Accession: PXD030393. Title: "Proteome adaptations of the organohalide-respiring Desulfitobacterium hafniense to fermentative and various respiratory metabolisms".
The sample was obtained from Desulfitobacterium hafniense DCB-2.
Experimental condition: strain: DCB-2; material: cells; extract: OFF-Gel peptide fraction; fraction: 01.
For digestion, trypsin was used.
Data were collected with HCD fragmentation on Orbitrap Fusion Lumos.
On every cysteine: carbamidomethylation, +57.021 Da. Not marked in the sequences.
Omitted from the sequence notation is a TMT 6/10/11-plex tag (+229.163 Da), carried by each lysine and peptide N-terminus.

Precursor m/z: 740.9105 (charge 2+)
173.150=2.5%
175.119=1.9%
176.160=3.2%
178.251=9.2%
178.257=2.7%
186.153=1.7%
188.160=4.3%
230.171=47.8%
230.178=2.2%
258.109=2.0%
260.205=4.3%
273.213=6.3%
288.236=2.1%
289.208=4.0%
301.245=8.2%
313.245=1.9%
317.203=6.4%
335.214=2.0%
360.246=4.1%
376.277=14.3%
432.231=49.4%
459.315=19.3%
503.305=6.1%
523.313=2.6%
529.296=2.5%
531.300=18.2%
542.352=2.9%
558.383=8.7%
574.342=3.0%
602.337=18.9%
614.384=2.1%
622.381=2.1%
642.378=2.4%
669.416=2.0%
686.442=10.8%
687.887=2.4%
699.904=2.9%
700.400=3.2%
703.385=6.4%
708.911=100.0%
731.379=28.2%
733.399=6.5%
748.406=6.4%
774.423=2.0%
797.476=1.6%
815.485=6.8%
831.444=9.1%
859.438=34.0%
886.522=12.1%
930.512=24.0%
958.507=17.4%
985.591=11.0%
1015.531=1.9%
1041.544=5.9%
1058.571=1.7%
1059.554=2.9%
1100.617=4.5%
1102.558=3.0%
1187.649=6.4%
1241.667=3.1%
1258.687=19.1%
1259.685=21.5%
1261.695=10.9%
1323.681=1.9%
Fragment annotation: 376.277 = y1 +K, 523.313 = y2 +M[Oxidation], 622.381 = y3 +V, 317.203 = b1 +S, 432.231 = b2 +D, 531.300 = b3 +V, 602.337 = b4 +A, 731.379 = b5 +E, 859.438 = b6 +Q, 958.507 = b7 +V, 459.315 = y2-CH4SO, 558.383 = y3-CH4SO, 686.442 = y4-CH4SO, 815.485 = y5-CH4SO, 886.522 = y6-CH4SO, 985.591 = y7-CH4SO, 1100.617 = y8-CH4SO, 1041.544 = b8-CH4SO, 289.208 = a1, 503.305 = a3, 574.342 = a4, 703.385 = a5, 831.444 = a6, 930.512 = a7, 708.911 = parent-CH4SO²⁺, 230.171 = tag ion
Possible identities:
#1 SDVAEQVM[Oxidation]K: 99%
Modified residues: oxidation on M8 | Elemental formula: C57[13C]8H111N13[15N]2O21S | Mass error: +3.8 ppm | Intensity explained: 74% | Bonds covered: 8 of 8 | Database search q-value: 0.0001 | Species: Desulfitobacterium hafniense | Residues whose order the peaks leave open: none